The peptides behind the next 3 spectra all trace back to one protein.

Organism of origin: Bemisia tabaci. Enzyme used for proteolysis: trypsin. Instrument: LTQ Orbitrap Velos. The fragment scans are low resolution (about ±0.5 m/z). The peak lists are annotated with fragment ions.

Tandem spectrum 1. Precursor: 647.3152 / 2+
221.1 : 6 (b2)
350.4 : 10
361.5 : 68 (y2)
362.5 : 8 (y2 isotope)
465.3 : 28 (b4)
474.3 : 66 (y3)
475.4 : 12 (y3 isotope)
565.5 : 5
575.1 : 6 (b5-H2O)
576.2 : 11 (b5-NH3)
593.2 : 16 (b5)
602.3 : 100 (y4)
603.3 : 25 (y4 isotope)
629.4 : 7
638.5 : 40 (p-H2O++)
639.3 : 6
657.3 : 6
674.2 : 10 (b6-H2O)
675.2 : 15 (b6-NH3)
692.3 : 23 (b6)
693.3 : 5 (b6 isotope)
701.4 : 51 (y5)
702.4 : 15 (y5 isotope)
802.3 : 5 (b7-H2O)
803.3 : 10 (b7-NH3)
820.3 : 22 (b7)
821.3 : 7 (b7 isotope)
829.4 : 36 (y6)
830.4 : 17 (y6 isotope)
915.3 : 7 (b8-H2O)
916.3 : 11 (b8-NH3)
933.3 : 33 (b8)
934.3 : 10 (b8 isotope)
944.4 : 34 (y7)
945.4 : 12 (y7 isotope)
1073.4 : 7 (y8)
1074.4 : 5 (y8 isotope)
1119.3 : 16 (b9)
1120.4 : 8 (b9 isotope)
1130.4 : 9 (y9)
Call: YGEDQVQIWR
Confidence: 99%
Runners-up: -

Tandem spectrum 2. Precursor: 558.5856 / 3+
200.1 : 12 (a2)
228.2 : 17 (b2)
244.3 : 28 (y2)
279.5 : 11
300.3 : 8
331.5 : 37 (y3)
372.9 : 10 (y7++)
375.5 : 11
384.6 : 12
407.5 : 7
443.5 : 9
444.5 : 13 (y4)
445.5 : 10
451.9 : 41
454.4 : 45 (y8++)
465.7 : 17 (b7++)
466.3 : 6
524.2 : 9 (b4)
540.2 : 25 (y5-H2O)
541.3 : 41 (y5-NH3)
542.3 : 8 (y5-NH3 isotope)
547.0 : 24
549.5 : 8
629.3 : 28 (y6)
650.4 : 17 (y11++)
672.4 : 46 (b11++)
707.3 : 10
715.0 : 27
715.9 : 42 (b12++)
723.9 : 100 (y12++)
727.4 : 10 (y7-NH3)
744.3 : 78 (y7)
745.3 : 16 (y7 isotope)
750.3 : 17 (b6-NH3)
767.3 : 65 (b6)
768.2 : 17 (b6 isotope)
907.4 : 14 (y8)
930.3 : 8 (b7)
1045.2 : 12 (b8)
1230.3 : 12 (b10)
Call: NLFC(+45.99)GWYDANLSPK
Confidence: 99%
Runners-up: -

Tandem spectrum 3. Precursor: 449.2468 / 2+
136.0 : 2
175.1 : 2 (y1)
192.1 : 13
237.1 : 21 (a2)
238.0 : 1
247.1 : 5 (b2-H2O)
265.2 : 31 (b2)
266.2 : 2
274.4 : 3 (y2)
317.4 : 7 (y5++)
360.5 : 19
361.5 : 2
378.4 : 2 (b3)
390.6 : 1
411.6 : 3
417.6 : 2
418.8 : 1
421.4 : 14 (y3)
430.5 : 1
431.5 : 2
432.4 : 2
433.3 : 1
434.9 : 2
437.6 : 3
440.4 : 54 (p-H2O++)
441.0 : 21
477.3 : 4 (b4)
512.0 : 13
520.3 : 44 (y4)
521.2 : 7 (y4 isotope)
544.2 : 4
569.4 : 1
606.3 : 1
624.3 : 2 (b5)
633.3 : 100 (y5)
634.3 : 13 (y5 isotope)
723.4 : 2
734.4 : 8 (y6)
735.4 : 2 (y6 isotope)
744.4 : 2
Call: YTIVM(+15.99)VR
Confidence: 99%
Runners-up: -

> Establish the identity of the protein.
Phosphoglycerate mutase (BEMITA_LOCUS7325, A0A7S5HG58).

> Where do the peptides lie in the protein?
YTIVMVR (4-10), NLFCGWYDANLSPK (20-33), YGEDQVQIWR (107-116).

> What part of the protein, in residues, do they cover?
31 of 254 amino acid residues (12%).